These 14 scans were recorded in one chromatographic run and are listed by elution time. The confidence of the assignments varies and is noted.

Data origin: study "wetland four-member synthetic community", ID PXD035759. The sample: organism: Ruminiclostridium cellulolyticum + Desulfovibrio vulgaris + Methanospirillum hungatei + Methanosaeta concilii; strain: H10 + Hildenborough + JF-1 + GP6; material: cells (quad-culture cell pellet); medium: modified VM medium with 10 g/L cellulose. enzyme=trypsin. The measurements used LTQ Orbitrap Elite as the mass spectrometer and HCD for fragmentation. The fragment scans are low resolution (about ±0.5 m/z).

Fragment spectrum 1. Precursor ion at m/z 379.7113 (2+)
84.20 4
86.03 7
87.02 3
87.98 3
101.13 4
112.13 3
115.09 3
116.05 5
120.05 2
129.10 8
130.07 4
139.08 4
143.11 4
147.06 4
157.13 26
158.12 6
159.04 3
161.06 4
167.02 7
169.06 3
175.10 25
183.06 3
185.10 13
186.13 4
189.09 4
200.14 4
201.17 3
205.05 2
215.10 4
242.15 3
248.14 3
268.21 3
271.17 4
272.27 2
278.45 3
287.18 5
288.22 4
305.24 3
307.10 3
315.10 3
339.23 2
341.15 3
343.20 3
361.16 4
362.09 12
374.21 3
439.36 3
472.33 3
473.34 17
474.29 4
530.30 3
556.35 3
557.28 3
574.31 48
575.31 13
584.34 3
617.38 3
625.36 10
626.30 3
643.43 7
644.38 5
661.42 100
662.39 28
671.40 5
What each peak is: 116.05: y1; 574.31: y6; 185.10: b2; 242.15: b3; 343.20: b4; 643.43: b7; 556.35: y6-H2O; 557.28: y6-NH3; 167.02: b2-H2O; 625.36: b7-H2O; 157.13: a2; 575.31: y6 iso1
Ranking:
1) LAGTGSRP (confidence 0.60)
2) another sequence or form (confidence 0.40)

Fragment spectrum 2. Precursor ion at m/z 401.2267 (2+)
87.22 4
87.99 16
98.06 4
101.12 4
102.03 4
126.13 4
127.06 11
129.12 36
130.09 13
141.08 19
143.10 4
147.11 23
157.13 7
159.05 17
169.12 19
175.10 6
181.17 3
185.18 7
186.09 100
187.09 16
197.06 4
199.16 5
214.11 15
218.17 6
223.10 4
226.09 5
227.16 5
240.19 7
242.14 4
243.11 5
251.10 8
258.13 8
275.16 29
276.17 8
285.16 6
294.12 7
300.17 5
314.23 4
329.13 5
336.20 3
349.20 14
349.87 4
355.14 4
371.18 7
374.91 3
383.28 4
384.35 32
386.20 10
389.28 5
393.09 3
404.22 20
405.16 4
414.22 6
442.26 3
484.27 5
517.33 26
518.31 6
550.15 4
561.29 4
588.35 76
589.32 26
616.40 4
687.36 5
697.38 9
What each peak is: 147.11: y1; 218.17: y2; 275.16: y3; 404.22: y4; 517.33: y5; 588.35: y6; 687.36: y7; 214.11: b2; 285.16: b3; 129.12: y1-H2O; 258.13: y3-NH3; 386.20: y4-H2O; 197.06: b2-NH3; 186.09: a2; 405.16: y4 iso1; 518.31: y5 iso1; 589.32: y6 iso1
Ranking:
1) NVALEGAK (confidence 0.99)
Bonds covered: 7 of 7 | From protein: Cell divisionFtsK/SpoIIIE (Ccel_0601, B8I758)

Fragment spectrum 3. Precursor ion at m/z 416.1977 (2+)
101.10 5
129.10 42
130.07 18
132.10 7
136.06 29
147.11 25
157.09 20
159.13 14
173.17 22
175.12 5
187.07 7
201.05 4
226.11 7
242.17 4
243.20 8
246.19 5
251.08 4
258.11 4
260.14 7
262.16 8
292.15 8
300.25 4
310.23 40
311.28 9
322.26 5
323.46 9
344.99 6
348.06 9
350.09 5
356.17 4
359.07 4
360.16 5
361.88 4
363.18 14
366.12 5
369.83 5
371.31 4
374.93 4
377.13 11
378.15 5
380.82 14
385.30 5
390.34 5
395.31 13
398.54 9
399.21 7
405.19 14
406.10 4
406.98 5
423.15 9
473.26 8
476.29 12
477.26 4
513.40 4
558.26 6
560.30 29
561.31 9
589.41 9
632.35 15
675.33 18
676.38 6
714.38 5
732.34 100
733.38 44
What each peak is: 147.11: y1; 310.23: y2; 473.26: y3; 560.30: y4; 675.33: y5; 732.34: y6; 157.09: b2; 292.15: y2-H2O; 714.38: y6-H2O; 129.10: a2; 136.06: imm Y; 561.31: y4 iso1; 676.38: y5 iso1; 733.38: y6 iso1
Ranking:
1) VGDSYYK (confidence 0.99)
Bonds covered: 6 of 6 | From protein: Copper amine oxidase domain protein (Ccel_1718, B8I2S6)

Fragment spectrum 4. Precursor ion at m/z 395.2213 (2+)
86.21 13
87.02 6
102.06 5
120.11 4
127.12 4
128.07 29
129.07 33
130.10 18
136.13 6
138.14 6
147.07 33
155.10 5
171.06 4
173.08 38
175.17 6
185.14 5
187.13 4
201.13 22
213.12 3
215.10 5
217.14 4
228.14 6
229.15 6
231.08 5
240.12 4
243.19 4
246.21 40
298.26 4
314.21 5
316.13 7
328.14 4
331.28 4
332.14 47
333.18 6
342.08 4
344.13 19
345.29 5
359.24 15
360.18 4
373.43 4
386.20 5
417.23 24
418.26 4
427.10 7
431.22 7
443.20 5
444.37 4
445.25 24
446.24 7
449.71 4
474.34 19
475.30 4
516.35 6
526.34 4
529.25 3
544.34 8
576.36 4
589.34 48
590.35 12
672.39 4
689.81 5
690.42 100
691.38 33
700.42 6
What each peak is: 147.07: y1; 246.21: y2; 359.24: y3; 344.13: b3; 431.22: b4; 129.07: y1-H2O; 228.14: y2-H2O; 201.13: a2; 316.13: a3; 86.21: imm L/I; 360.18: y3 iso1
Ranking:
1) DIDSLVK (confidence 0.70)
2) another sequence or form (confidence 0.30)

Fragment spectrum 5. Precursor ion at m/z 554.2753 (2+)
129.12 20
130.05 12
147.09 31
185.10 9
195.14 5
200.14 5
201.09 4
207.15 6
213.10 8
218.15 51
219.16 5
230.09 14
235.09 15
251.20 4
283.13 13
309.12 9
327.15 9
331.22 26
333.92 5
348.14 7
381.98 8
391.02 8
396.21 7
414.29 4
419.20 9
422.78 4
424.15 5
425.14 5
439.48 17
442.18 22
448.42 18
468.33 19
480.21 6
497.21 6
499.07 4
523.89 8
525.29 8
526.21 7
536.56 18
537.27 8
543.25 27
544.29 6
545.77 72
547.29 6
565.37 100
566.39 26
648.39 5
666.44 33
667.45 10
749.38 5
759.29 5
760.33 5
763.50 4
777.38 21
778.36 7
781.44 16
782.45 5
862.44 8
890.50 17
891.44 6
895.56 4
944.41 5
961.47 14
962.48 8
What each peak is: 147.09: y1; 218.15: y2; 448.42: b4; 890.50: b8; 961.47: b9; 129.12: y1-H2O; 200.14: y2-H2O; 759.29: b7-NH3; 944.41: b9-NH3; 862.44: a8; 891.44: b8 iso1; 962.48: b9 iso1
Ranking:
1) AFTQAQENAK (confidence 0.45)
2) YSRDNLPDK (confidence 0.05)
3) another sequence or form (confidence 0.50)

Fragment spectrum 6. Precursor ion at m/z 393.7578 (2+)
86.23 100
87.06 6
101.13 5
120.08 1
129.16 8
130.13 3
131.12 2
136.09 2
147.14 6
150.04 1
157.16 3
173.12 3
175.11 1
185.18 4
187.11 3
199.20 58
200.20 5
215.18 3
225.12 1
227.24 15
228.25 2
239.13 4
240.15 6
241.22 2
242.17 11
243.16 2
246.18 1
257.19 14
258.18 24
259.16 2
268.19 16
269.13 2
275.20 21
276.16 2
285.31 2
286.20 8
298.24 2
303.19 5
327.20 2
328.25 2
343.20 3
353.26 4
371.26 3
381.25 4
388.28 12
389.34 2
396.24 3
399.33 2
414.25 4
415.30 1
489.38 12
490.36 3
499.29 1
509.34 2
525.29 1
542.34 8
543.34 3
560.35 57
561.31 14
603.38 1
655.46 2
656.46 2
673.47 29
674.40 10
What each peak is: 147.14: y1; 275.20: y2; 388.28: y3; 489.38: y4; 560.35: y5; 673.47: y6; 227.24: b2; 399.33: b4; 129.16: y1-H2O; 257.19: y2-H2O; 258.18: y2-NH3; 542.34: y5-H2O; 655.46: y6-H2O; 381.25: b4-H2O; 199.20: a2; 389.34: y3 iso1; 490.36: y4 iso1; 561.31: y5 iso1; 674.40: y6 iso1
Ranking:
1) ILATIQK (confidence 0.98)
Bonds covered: 6 of 6 | From protein: DNA-directed RNA polymerase subunit beta (rpoB, B8I5N2)

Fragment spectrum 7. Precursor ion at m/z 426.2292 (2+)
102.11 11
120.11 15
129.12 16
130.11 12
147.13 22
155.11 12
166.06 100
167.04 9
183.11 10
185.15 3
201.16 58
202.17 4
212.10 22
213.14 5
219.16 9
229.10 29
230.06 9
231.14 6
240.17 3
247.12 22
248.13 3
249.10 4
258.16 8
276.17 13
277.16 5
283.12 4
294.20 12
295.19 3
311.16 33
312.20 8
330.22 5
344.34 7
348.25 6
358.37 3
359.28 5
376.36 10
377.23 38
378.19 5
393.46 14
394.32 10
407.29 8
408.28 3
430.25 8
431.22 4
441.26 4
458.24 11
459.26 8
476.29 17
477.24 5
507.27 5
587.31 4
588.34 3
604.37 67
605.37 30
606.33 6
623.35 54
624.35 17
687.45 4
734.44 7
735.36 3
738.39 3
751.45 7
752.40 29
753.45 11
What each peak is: 147.13: y1; 276.17: y2; 377.23: y3; 476.29: y4; 623.35: y5; 752.40: y6; 229.10: b2; 129.12: y1-H2O; 258.16: y2-H2O; 734.44: y6-H2O; 687.45: b6-H2O; 201.16: a2; 348.25: a3; 120.11: imm F; 378.19: y3 iso1; 477.24: y4 iso1; 624.35: y5 iso1; 753.45: y6 iso1
Ranking:
1) VEFVTEK (confidence 0.98)
Bonds covered: 6 of 6 | From protein: Phosphomethylpyrimidine synthase (thiC, B8I3J6)

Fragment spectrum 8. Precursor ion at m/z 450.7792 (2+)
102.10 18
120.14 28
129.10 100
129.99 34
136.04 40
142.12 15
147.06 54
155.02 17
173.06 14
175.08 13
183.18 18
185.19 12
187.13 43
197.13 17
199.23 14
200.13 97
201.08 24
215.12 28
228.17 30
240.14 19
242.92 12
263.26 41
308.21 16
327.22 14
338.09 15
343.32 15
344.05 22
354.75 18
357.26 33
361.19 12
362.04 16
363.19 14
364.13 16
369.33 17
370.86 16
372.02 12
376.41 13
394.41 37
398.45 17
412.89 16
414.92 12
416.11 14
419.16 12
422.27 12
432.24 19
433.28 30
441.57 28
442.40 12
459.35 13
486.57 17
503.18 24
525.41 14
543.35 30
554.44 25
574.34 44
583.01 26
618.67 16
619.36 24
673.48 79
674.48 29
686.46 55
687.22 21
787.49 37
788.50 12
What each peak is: 147.06: y1; 574.34: y5; 673.48: y6; 228.17: b2; 327.22: b3; 554.44: b5; 129.10: y1-H2O; 200.13: a2; 674.48: y6 iso1
Ranking:
1) QVVKVEAK (confidence 0.25)
2) ITGAQALVK (confidence 0.15)
3) another sequence or form (confidence 0.60)

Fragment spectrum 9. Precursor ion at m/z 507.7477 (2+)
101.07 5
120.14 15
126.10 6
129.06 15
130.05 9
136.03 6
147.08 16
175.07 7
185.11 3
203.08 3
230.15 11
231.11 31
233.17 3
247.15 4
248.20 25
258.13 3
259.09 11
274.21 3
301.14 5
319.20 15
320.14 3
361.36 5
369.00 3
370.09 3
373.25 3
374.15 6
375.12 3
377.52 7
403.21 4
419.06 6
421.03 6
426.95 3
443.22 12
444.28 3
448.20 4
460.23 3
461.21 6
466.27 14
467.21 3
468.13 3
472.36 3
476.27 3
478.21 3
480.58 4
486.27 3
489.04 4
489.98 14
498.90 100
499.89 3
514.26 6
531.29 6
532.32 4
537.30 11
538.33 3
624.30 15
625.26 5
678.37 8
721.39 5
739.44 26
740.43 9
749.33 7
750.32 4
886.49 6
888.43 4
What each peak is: 147.08: y1; 248.20: y2; 319.20: y3; 466.27: y4; 537.30: y5; 624.30: y6; 739.44: y7; 886.49: y8; 478.21: b4; 129.06: y1-H2O; 230.15: y2-H2O; 231.11: y2-NH3; 301.14: y3-H2O; 448.20: y4-H2O; 721.39: y7-H2O; 258.13: b2-H2O; 259.09: b2-NH3; 374.15: b3-NH3; 460.23: b4-H2O; 461.21: b4-NH3; 531.29: b5-H2O; 678.37: b6-H2O; 749.33: b7-H2O; 101.07: a1; 498.90: prec-H2O^2; 120.14: imm F; 467.21: y4 iso1; 538.33: y5 iso1; 625.26: y6 iso1; 740.43: y7 iso1
Ranking:
1) QFDSAFATK (confidence 0.99)
Bonds covered: 8 of 8 | From protein: Glucanase (Ccel_0732, B8I7V4)

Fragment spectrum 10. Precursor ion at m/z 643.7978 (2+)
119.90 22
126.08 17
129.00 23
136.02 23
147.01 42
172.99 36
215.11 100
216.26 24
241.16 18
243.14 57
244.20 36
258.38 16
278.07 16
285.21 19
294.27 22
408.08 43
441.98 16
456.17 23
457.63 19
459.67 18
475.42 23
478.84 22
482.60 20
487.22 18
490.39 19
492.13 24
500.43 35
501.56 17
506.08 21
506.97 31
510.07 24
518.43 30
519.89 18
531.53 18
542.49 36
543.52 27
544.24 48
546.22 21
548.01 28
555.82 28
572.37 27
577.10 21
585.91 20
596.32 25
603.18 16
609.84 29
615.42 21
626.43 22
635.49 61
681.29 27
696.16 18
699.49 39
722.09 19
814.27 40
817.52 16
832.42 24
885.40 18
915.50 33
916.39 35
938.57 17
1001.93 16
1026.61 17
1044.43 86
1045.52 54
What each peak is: 147.01: y1; 294.27: y2; 408.08: y3; 699.49: y5; 814.27: y6; 915.50: y7; 1044.43: y8; 243.14: b2; 129.00: y1-H2O; 215.11: a2; 119.90: imm F; 136.02: imm Y; 1045.52: y8 iso1
Ranking:
1) LEETDQYNFK (confidence 0.98)
Bonds covered: 7 of 9 | From protein: Coenzyme F420 hydrogenase subunit beta (frhB, F4BY44)

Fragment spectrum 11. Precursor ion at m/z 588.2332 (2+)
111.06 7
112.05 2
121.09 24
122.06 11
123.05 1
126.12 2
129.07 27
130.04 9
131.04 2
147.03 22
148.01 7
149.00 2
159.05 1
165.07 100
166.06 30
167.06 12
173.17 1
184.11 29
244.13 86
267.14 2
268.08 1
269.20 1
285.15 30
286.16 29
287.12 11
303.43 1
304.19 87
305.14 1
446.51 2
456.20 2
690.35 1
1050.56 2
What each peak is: no assignments
Ranking: no confident match

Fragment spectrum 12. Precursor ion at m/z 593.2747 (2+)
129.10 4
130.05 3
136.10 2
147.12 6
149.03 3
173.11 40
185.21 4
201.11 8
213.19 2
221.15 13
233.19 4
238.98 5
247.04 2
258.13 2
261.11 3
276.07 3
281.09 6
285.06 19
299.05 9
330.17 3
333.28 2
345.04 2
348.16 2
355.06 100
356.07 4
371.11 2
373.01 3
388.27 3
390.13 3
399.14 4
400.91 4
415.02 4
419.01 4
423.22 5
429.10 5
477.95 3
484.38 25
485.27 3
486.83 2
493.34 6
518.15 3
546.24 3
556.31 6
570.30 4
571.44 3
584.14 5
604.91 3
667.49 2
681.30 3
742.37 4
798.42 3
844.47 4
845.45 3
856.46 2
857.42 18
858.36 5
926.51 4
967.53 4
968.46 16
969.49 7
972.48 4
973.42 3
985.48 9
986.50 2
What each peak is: 147.12: y1; 276.07: y2; 423.22: y3; 570.30: y4; 742.37: y6; 857.42: y7; 985.48: y8; 201.11: b2; 129.10: y1-H2O; 258.13: y2-H2O; 968.46: y8-NH3; 484.38: y8-H2O^2; 173.11: a2; 858.36: y7 iso1; 969.49: y8-NH3 iso1; 986.50: y8 iso1
Ranking:
1) SIQDGDFFEK (confidence 0.95)
Bonds covered: 7 of 9 | From protein: 2,3-bisphosphoglycerate-independent phosphoglycerate mutase (gpmI, B8I4U4)

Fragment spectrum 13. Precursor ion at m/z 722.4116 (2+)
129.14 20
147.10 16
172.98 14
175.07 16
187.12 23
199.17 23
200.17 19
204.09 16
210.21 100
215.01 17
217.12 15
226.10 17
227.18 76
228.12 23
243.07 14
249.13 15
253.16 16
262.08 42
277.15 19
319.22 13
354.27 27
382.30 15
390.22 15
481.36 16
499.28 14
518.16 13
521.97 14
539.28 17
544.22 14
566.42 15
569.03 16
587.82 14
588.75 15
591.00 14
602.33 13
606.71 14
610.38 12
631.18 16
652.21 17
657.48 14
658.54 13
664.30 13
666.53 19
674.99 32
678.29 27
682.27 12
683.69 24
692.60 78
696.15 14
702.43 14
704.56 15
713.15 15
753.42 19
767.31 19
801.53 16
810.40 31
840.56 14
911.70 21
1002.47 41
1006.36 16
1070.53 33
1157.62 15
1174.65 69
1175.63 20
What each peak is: no assignments
Ranking: unidentified

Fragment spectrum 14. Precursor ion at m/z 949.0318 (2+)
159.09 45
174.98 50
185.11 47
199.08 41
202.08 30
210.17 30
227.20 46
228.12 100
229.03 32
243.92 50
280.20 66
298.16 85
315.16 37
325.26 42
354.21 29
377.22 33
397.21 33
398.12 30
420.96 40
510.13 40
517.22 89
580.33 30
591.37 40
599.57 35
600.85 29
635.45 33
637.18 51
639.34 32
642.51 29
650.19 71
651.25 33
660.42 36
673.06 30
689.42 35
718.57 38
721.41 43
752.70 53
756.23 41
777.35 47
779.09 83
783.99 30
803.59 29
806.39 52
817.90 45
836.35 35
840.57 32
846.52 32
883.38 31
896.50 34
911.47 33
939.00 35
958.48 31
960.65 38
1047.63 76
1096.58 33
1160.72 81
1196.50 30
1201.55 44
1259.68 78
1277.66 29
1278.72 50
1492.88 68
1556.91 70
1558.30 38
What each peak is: 174.98: y1; 846.52: y7; 960.65: y9; 1047.63: y10; 1160.72: y11; 1259.68: y12; 1556.91: y15; 779.09: y15^2; 228.12: b2; 210.17: b2-H2O; 1277.66: b13-H2O
Ranking:
1) INIPSIVISGGPM[+15.9949]LSLNR (confidence 0.90)
Bonds covered: 8 of 17 | From protein: Dihydroxy-acid dehydratase (ilvD, B8I5A9)